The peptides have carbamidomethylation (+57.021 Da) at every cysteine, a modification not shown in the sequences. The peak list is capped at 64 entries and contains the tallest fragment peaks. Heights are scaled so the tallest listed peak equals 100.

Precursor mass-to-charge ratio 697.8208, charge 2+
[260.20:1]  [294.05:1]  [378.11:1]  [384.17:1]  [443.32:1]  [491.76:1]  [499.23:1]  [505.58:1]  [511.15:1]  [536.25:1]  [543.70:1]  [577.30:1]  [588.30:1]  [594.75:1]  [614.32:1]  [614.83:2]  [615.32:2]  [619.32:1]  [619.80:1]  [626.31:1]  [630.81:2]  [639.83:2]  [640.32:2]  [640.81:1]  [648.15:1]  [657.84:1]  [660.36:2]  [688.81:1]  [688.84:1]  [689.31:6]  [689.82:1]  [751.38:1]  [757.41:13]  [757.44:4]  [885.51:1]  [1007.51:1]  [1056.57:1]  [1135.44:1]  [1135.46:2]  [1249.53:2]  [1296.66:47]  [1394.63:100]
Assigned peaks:
260.20  y2
660.36  y6
757.41  y7
885.51  y8
1056.57  y10
614.32  y12^2
1135.44  b11
491.76  y9-17^2
577.30  y11-17^2
688.81  precursor-18^2
689.31  precursor-17^2
1394.63  precursor
Ranked matches:
#1 S(ph)GNGNKPPSTDLK	good, 90%
Mods: phosphorylation on S1; Molecular formula: C54H92N17O24P; Monoisotopic mass: 1393.6239 Da; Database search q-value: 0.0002

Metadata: Sample: Homo sapiens. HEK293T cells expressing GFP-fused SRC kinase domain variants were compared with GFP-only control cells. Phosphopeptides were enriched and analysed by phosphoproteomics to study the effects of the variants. Recorded for this sample: strain: HEK293T; material: cell lysate; extract: TiO2 phosphopeptide enrichment; genotype: GFP only (control). enzyme=trypsin.